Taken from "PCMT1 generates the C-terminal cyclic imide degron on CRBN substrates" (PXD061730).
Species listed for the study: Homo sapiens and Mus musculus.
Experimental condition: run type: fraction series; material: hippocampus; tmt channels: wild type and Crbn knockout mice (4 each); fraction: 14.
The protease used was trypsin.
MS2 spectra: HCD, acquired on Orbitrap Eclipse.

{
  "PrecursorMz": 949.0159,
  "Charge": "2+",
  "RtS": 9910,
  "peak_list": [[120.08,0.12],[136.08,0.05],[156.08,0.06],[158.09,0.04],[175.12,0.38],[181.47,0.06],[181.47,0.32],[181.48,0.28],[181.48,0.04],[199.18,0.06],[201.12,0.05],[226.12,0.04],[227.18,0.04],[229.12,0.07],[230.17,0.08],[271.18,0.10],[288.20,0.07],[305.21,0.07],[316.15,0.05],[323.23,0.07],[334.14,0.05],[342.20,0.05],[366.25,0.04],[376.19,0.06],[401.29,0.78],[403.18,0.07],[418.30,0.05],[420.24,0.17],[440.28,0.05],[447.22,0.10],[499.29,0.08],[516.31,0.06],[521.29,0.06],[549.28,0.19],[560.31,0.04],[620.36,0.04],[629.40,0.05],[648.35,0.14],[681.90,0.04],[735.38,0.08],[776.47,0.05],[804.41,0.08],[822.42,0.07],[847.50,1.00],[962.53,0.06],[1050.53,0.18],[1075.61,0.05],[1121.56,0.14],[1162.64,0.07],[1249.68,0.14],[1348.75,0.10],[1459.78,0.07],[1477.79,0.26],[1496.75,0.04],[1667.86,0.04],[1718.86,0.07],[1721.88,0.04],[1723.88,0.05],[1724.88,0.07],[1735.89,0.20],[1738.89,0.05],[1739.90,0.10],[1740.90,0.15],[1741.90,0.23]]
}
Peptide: (+304.21)-DEVSSLDAFLDLIR (0.99)
Modifications: a TMTpro tag on the N-terminus
Chemical formula: C78[13C]7H138N18[15N]2O28
Theoretical neutral mass: 1896.0165 Da
Mass error: +0.4 ppm
Matched intensity: 71%
Backbone bonds with an ion: 13 of 13
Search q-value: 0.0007
Termini: one end was not made by the enzyme
Peaks accounted for: {"imm(F)": 120.08, "y1-NH3": 158.09, "y1": 175.12, "internal-LI-CO": 199.18, "internal-SL": 201.12, "internal-LI": 227.18, "internal-EV": 229.12, "y2-NH3": 271.18, "y2": 288.20, "intact tag": 305.21, "internal-EVS": 316.15, "internal-DAF": 334.14, "internal-LDL": 342.20, "internal-FLD": 376.19, "y3": 401.29, "internal-EVSS": 403.18, "b1": 420.24, "internal-LDAF": 447.22, "y4-NH3": 499.29, "y4": 516.31, "a2": 521.29, "b2": 549.28, "a3": 620.36, "y5": 629.40, "b3": 648.35, "b4": 735.38, "y6": 776.47, "b5-H2O": 804.41, "b5": 822.42, "y7": 847.50, "y8": 962.53, "b7": 1050.53, "y9": 1075.61, "b8": 1121.56, "y10": 1162.64, "y11": 1249.68, "y12": 1348.75, "y13-H2O": 1459.78, "y13": 1477.79, "b11": 1496.75}